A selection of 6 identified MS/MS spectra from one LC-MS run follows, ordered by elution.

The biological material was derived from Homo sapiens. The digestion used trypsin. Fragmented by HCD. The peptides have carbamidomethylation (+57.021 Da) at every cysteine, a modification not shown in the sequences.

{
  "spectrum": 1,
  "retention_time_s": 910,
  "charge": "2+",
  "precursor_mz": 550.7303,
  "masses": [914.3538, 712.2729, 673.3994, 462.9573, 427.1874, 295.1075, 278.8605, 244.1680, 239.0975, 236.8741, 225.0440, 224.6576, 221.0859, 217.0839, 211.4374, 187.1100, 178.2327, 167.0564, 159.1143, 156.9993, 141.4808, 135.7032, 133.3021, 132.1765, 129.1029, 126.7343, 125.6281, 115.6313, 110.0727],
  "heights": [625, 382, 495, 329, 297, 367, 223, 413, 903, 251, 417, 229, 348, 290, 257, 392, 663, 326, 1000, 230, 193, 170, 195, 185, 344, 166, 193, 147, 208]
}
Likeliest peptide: SVAMCEM[Oxidation]EK - 85%
PTMs: oxidation on M7; Residues whose order the peaks leave open: S1-V2, A3-M4, C5-K9
What each peak is:
y5 712.27
y7 914.35
b2 187.11
y1-H2O 129.10
a2 159.11

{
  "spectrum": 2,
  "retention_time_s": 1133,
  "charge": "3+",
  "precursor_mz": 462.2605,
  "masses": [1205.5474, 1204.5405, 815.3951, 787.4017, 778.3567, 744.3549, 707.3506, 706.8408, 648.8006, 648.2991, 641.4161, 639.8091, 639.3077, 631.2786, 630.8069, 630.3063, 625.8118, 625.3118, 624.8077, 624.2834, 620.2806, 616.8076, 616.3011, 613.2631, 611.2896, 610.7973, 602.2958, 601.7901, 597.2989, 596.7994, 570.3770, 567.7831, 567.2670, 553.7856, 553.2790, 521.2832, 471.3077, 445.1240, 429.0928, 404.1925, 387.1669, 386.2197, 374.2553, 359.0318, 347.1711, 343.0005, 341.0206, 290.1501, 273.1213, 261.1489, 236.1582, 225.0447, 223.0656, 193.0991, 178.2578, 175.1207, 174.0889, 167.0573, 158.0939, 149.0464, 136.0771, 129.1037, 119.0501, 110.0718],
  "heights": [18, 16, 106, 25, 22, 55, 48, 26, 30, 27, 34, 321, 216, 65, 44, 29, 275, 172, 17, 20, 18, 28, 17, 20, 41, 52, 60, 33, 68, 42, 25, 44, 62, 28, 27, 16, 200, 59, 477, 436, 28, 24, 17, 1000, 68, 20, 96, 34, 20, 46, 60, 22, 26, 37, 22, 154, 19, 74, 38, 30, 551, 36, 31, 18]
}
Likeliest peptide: REEESLAVPAKR - 90%
PTMs: none; Residues whose order the peaks leave open: R1-S5, A10-K11
What each peak is:
y1 175.12
y3 374.26
y4 471.31
y4++ 236.16
y5 570.38
y6 641.42
b5 631.28
b6 744.35
b7 815.40
y1-NH3 158.09
b5-H2O 613.26
a7 787.40

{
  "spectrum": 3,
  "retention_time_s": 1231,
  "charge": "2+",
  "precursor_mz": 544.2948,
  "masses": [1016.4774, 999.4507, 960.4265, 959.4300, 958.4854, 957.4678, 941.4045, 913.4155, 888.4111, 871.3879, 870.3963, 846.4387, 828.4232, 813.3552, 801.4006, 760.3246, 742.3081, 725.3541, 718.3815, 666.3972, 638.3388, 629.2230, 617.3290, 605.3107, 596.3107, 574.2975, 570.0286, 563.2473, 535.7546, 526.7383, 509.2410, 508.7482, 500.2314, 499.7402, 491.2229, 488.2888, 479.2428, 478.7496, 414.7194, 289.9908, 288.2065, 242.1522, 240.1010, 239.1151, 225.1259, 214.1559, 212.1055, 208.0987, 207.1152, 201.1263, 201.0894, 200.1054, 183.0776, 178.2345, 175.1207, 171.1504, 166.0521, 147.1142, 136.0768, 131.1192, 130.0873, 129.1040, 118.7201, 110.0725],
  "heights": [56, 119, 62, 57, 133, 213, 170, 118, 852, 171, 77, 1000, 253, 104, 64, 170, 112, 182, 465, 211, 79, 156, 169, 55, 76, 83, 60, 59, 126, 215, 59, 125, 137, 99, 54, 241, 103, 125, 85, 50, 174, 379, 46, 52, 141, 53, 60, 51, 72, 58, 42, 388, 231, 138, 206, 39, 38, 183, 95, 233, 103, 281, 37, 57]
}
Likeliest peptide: LQQTEAELR - 95%
PTMs: none; Residues whose order the peaks leave open: L1-Q2, A6-E7
What each peak is:
y1 175.12
y2 288.21
y4 488.29
y5 617.33
y6 718.38
y7 846.44
b2 242.15
y7-H2O 828.42
y7-H2O++ 414.72
y8-NH3 957.47
y8-H2O++ 478.75
y8-NH3++ 479.24
b2-NH3 225.13
a2 214.16

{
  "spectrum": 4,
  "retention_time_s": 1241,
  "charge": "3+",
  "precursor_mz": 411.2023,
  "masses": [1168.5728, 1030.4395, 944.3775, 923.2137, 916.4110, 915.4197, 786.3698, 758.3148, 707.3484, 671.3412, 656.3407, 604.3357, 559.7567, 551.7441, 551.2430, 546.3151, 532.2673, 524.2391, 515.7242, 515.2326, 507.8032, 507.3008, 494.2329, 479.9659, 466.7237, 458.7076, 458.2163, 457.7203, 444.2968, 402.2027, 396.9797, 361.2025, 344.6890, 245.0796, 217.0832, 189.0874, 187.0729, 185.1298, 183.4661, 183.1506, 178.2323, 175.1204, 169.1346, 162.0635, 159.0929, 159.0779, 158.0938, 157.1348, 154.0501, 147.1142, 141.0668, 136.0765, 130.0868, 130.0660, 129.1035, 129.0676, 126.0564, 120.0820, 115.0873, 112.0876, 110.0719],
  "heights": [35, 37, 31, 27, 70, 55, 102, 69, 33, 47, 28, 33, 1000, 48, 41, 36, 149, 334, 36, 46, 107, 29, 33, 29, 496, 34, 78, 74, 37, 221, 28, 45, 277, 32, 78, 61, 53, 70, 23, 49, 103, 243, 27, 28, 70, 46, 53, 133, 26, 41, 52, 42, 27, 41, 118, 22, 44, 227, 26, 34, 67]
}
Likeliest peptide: IADEDRGNWR - 99%
PTMs: none; Residues whose order the peaks leave open: G7-N8
What each peak is:
y1 175.12
y2 361.20
y4 532.27
y5++ 344.69
y6++ 402.20
y7++ 466.72
y8++ 524.24
y9++ 559.76
b2 185.13
y1-NH3 158.09
y3-NH3 458.22
y5-NH3 671.34
y6-NH3 786.37
y7-NH3 915.42
y7-H2O++ 457.72
y8-NH3 1030.44
y8-NH3++ 515.72
y9-NH3++ 551.24
a2 157.13
internal AD-CO 159.08
internal AD 187.07
internal DE-CO 217.08
internal DE 245.08
imm(R-NH3) 112.09
imm(W) 159.09
y9-NH3++ isotope 551.74

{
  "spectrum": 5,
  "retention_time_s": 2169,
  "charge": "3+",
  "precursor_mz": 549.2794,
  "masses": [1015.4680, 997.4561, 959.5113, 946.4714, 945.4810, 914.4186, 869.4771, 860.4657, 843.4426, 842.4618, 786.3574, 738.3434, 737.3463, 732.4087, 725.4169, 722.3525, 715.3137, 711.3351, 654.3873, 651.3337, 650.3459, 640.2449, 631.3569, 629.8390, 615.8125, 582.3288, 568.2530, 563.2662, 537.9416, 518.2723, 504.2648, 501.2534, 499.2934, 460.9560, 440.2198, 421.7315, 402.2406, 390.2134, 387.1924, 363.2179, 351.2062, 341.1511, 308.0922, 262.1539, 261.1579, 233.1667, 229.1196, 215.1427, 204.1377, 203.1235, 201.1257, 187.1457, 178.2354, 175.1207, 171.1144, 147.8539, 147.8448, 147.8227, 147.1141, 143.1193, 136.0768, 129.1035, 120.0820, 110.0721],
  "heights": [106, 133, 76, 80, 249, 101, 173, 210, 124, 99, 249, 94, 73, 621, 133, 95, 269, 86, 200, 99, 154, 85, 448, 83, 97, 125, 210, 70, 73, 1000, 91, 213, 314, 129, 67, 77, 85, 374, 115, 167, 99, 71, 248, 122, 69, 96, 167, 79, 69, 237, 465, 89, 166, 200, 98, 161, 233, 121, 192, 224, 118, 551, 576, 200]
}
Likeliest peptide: KYEM[Oxidation]FAQTLQQSR - 99%
PTMs: oxidation on M4; Residues whose order the peaks leave open: K1-M4
What each peak is:
y1 175.12
y2 262.15
y3 390.21
y4 518.27
y5 631.36
y6 732.41
y7 860.47
b4 568.25
b5 715.31
b6 786.36
b7 914.42
b8 1015.47
y4-NH3 501.25
y7-H2O 842.46
y7-NH3 843.44
y7-H2O++ 421.73
b8-H2O 997.46
internal TL-CO 187.15
internal TL 215.14
imm(F) 120.08
imm(Y) 136.08

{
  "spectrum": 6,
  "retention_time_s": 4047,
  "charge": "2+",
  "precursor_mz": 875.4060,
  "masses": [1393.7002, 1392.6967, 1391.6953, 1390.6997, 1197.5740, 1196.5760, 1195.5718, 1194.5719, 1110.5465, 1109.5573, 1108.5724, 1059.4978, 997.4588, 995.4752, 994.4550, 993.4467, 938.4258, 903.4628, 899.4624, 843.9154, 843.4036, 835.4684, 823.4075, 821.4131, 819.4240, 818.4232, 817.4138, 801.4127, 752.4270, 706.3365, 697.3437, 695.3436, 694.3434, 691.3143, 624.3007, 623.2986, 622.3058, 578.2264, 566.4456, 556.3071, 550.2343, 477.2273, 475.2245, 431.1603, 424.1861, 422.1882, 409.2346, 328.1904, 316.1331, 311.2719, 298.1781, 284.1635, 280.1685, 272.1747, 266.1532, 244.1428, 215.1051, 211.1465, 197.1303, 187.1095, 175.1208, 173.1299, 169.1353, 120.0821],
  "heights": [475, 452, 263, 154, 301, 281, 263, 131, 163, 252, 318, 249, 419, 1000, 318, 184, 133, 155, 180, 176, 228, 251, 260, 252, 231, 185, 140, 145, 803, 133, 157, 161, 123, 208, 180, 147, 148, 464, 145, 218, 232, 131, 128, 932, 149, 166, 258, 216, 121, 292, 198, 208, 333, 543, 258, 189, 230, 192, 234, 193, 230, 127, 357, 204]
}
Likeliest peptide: [Gln->pyro-Glu]-QGFDFLCM[Oxidation]PVFHPR - 99%
PTMs: cyclisation to pyroglutamate on the N-terminus and oxidation on M8; Residues whose order the peaks leave open: Q1-F3, P9-V10
What each peak is:
y1 175.12
y2 272.17
y3 409.23
y4 556.31
y6 752.43
y7 899.46
y8 1059.50
b3 316.13
b4 431.16
b5 578.23
b6 691.31
y7-CH4SO 835.47
a5 550.23
precursor-CH4SO++ 843.40
imm(F) 120.08